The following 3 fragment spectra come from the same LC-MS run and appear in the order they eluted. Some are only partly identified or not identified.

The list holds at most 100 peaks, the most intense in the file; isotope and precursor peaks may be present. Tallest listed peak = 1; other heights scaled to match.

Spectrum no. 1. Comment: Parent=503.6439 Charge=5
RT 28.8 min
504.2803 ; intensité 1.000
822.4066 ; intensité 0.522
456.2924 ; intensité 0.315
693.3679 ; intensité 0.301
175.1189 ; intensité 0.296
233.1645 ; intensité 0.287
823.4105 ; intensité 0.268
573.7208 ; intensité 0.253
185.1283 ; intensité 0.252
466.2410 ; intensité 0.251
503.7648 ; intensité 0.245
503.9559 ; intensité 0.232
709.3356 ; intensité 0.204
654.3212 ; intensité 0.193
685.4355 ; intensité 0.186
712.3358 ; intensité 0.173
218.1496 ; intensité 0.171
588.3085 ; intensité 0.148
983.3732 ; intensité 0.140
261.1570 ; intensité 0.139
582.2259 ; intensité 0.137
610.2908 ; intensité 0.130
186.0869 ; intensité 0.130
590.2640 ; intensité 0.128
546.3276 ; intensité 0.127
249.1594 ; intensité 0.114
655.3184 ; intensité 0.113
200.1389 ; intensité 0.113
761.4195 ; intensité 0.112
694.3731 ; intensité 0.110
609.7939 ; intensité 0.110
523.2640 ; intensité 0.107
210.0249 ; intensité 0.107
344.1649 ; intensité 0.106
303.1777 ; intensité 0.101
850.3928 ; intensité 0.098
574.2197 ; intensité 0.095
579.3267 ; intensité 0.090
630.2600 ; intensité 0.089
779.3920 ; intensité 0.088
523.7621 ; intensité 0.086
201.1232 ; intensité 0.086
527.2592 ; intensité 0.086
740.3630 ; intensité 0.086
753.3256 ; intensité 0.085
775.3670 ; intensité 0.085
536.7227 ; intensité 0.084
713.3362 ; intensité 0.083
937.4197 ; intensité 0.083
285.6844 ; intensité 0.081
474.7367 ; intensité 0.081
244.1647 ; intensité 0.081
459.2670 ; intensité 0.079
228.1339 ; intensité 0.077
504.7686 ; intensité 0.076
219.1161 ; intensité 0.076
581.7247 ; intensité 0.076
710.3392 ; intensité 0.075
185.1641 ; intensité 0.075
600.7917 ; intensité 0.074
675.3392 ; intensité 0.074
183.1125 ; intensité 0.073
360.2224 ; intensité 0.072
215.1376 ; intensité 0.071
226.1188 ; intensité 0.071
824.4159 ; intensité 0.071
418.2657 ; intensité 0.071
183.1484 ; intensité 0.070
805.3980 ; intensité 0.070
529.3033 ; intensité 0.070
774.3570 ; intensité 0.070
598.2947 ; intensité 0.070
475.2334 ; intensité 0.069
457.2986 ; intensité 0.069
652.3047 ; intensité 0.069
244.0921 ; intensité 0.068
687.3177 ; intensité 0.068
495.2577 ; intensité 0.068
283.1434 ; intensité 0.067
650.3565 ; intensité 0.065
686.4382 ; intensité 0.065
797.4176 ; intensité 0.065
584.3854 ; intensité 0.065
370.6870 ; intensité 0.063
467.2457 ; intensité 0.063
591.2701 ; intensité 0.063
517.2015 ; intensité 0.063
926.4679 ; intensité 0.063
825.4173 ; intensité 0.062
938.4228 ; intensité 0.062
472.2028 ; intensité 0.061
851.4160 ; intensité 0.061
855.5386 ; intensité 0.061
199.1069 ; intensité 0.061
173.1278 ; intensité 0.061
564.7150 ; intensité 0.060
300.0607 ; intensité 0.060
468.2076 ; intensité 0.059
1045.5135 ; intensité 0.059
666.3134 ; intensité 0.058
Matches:
- SPGNRFDYVFTNAPHNEHNVAK [0.90]
Formula: C111H160N34O34 | Theoretical neutral mass: 2513.1836 Da | From protein: Uncharacterized protein (PHATRDRAFT_44393, B7FTY3) | Position in protein: 434-455 | Protein's organism: Phaeodactylum tricornutum
What each peak is:
  218.1496 y2
  474.7367 y8^2
  1045.5135 y9
  523.2640 y9^2
  774.3570 b7
  937.4197 b8
  200.1389 y2-18
  201.1232 y2-17
  775.3670 b14-17^2
  523.7621 y9^2 M+1
  938.4228 b8 M+1

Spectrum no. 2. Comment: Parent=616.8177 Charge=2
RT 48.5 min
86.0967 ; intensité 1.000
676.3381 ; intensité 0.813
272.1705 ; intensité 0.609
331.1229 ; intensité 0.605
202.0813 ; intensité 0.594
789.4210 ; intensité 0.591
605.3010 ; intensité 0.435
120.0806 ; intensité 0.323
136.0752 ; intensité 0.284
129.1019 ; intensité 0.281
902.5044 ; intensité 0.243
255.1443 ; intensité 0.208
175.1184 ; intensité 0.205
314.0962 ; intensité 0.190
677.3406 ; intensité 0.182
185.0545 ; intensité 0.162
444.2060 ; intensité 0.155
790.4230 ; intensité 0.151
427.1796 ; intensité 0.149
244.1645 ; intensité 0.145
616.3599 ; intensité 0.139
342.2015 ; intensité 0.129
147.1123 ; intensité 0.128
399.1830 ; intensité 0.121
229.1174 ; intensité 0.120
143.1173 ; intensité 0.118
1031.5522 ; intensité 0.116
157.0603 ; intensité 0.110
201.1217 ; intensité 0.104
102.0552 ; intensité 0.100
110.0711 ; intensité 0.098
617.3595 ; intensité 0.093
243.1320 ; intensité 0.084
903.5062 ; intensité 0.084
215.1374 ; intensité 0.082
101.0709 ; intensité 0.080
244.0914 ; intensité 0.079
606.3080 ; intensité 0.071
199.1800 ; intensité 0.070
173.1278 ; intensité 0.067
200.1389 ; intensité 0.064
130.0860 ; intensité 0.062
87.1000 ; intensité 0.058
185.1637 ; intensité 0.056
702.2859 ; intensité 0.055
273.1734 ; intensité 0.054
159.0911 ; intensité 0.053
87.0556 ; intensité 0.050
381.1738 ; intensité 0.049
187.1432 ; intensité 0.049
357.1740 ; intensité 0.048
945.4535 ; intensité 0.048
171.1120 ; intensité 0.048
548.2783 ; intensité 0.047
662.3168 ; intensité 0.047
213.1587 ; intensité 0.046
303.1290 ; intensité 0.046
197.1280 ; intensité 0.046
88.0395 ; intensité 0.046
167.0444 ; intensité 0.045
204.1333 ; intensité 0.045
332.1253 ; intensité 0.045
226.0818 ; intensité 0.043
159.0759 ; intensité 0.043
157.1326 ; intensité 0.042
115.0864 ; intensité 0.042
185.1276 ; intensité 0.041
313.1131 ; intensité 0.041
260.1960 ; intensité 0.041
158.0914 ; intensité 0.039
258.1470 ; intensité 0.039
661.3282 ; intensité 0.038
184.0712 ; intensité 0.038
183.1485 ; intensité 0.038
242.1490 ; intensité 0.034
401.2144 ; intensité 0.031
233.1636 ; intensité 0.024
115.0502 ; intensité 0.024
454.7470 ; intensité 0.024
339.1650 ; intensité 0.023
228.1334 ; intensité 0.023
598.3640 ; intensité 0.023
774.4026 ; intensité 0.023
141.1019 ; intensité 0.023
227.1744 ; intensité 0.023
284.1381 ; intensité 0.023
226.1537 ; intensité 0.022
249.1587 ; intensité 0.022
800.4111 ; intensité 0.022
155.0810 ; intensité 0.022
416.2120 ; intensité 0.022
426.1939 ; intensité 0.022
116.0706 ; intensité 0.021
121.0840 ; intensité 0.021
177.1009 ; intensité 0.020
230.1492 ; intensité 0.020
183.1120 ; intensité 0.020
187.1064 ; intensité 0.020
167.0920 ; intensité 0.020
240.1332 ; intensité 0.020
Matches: no confident match

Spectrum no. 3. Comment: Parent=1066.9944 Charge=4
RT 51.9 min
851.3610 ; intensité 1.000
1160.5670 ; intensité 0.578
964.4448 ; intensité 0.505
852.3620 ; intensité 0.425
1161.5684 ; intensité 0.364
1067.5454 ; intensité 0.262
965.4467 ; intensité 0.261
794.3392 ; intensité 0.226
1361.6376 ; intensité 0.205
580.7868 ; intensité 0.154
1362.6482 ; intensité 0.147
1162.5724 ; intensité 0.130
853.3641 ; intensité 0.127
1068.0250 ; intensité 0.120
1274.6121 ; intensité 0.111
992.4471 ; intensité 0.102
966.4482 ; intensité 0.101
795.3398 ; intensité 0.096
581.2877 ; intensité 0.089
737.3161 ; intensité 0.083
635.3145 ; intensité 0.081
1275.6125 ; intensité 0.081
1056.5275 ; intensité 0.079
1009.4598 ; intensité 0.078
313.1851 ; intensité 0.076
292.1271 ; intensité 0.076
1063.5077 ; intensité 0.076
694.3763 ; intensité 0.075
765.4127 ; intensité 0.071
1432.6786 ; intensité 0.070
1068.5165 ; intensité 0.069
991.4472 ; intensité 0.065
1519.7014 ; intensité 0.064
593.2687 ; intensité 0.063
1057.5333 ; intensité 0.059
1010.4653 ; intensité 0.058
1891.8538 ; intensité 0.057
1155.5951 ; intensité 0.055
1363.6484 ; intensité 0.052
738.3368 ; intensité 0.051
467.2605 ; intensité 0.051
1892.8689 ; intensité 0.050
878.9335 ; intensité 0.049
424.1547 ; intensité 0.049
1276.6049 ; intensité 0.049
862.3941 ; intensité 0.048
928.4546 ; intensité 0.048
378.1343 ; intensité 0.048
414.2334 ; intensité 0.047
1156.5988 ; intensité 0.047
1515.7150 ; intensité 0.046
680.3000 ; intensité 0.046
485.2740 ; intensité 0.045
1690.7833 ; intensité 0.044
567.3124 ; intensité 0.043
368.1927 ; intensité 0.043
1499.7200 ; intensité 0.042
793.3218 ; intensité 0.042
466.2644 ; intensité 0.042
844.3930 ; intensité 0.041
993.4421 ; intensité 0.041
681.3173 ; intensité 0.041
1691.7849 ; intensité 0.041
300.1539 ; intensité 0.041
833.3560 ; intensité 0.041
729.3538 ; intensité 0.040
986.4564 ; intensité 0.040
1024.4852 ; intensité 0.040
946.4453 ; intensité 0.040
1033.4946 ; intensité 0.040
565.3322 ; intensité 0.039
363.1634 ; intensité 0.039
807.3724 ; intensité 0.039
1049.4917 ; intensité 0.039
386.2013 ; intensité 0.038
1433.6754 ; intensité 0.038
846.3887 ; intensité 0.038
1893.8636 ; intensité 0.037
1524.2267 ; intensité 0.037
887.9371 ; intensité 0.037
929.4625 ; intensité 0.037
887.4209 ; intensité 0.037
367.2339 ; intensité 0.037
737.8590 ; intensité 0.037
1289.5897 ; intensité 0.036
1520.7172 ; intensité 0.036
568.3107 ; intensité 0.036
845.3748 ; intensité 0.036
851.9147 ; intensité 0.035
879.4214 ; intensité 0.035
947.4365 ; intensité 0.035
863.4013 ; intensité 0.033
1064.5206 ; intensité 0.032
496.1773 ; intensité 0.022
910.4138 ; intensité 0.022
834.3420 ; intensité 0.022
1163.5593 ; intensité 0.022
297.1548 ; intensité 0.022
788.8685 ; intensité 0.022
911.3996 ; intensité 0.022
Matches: not identified

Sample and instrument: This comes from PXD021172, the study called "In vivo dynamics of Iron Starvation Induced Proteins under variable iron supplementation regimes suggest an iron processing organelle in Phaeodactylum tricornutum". The sample comes from Phaeodactylum tricornutum. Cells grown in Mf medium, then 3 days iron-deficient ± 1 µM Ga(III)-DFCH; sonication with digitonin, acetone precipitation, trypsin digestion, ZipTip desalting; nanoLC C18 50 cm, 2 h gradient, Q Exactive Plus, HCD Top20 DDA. The sample: material: cells. Enzymatic digestion was performed using trypsin. MS instrument: Q Exactive Plus.